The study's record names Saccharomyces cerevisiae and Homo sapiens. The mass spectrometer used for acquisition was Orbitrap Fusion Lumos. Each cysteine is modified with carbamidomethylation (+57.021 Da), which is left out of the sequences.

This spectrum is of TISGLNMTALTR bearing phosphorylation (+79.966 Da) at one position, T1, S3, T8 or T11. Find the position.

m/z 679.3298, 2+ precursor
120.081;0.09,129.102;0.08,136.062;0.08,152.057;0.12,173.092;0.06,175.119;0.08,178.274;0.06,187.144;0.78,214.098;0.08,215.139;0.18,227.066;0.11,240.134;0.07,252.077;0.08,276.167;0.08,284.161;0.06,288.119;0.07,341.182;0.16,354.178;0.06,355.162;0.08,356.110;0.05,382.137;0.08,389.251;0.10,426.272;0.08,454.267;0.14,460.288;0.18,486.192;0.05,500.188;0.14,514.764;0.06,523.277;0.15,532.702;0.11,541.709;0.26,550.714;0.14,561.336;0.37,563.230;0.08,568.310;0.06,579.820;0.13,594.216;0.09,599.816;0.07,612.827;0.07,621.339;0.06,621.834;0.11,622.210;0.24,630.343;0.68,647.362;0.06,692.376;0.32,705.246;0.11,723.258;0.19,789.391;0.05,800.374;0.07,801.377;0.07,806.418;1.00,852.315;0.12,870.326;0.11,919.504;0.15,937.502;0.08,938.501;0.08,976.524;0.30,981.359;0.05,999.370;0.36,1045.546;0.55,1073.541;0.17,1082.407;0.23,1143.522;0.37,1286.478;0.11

Site: S3. Peptide: TIS(ph)GLNMTALTR. S3, not T1, is consistent with b2 at 215.139 and y10 at 1143.522. Evidence: y5 at 561.336, y6 at 692.376 and y7 at 806.418. Fits S3. Does not fit T8. A fit to y5 at 561.336, y6 at 692.376 and y7 at 806.418 is obtained with S3 and not with T11.

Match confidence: 0.99
Fragment assignments:
TA internal	173.09
y1	175.12
a2	187.14
b2	215.14
y2	276.17
b3-H3PO4	284.16
b4-H3PO4	341.18
b3	382.14
y3	389.25
b5-H3PO4	454.27
y4	460.29
y10-H3PO4^2	523.28
y5	561.34
b6-H3PO4	568.31
y11-H3PO4^2	579.82
prec-H3PO4^2	630.34
y6	692.38
y7-NH3	789.39
y7	806.42
y8	919.50
y9	976.52
y10-H3PO4	1045.55
y10	1143.52